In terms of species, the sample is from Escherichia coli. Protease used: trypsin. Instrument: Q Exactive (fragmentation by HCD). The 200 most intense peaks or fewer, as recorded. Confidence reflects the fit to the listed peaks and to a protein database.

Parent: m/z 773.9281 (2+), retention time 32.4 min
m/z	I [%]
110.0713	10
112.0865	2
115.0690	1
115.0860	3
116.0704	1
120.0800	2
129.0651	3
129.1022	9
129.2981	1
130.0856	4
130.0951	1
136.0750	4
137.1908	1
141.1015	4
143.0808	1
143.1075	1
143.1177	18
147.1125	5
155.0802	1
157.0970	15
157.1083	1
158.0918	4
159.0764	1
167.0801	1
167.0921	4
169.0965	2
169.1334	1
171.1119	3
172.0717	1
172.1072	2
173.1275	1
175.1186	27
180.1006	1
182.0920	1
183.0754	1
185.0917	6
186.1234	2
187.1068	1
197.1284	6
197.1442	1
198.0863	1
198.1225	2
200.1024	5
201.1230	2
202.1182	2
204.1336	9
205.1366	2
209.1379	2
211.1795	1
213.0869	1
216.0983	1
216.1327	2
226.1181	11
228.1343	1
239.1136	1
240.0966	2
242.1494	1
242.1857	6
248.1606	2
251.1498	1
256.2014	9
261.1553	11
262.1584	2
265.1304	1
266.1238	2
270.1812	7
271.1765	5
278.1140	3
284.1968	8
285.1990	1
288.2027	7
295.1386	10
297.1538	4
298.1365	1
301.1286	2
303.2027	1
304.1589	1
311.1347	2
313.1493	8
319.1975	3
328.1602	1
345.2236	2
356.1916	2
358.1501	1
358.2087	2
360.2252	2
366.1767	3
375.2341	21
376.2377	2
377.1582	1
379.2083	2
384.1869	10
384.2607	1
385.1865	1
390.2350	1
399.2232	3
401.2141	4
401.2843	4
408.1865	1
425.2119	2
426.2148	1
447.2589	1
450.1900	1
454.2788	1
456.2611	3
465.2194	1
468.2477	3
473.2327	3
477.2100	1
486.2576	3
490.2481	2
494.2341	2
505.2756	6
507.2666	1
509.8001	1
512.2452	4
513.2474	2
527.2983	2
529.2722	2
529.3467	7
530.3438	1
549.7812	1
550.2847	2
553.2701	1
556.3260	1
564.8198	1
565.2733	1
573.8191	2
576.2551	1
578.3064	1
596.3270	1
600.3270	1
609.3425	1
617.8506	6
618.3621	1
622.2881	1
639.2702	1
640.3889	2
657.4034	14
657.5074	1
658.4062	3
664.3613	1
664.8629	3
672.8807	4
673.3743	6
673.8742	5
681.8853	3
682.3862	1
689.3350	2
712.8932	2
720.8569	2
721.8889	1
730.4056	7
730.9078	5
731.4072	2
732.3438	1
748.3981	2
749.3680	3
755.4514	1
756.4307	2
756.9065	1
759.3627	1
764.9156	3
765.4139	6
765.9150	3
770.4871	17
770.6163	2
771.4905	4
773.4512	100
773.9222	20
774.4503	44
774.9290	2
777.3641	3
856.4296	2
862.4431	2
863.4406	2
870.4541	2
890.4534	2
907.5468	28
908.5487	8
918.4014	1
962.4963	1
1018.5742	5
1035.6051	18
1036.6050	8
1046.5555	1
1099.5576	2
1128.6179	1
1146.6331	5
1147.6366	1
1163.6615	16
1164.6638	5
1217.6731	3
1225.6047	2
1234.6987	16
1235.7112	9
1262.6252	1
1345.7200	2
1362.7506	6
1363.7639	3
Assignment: SPQAQQHLQQLLR (confidence 99%)
Modified residues: none | Formula: C66H111N23O20 | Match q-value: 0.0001 | Protein: Iron-sulfur cluster assembly protein SufD (sufD, P77689) | Protein's organism: Escherichia coli | Precursor neutral mass: 1545.842 Da | Order not fixed by the main ion series: none
Peaks accounted for:
175.1186 y1 +R
288.2027 y2 +L
401.2843 y3 +L
529.3467 y4 +Q
657.4034 y5 +Q
770.4871 y6 +L
907.5468 y7 +H
454.2788 y7²⁺
1035.6051 y8 +Q
1163.6615 y9 +Q
1234.6987 y10 +A
617.8506 y10²⁺
1362.7506 y11 +Q
681.8853 y11²⁺
730.4056 y12²⁺ +P
185.0917 b2 +SP
313.1493 b3 +Q
384.1869 b4 +A
512.2452 b5 +Q
777.3641 b7 +QH
890.4534 b8 +L
157.1083 y1-H2O
158.0918 y1-NH3
271.1765 y2-NH3
384.2607 y3-NH3
1018.5742 y8-NH3
1146.6331 y9-NH3
573.8191 y9-NH3²⁺
1217.6731 y10-NH3
609.3425 y10-NH3²⁺
1345.7200 y11-NH3
673.3743 y11-NH3²⁺
721.8889 y12-NH3²⁺
167.0801 b2-H2O
295.1386 b3-H2O
366.1767 b4-H2O
494.2341 b5-H2O
622.2881 b6-H2O
565.2733 b10-NH3²⁺
157.0970 a2
356.1916 a4
749.3680 a7
764.9156 precursor-H2O²⁺
765.4139 precursor-NH3²⁺
773.9222 precursor²⁺
172.1072 int(QA-CO)
198.1225 int(PQ-CO)
200.1024 int(QA)
226.1181 int(PQ)
242.1494 int(LQ)
251.1498 int(HL)
266.1238 int(QH)
297.1538 int(PQA)
328.1602 int(QAQ)
379.2083 int(QHL)
425.2119 int(PQAQ)
465.2194 int(AQQH)
507.2666 int(QQHL)
553.2701 int(PQAQQ)
110.0713 Imm-H
112.0865 Imm-R-NH3
385.1865 b4 iso1
513.2474 b5 iso1
658.4062 y5 iso1
673.8742 y11-NH3²⁺ iso1
682.3862 y11²⁺ iso1
730.9078 y12²⁺ iso1
731.4072 y12²⁺ iso2
765.9150 precursor-NH3²⁺ iso1
771.4905 y6 iso1
908.5487 y7 iso1
1036.6050 y8 iso1
1147.6366 y9-NH3 iso1
1164.6638 y9 iso1
1235.7112 y10 iso1
1363.7639 y11 iso1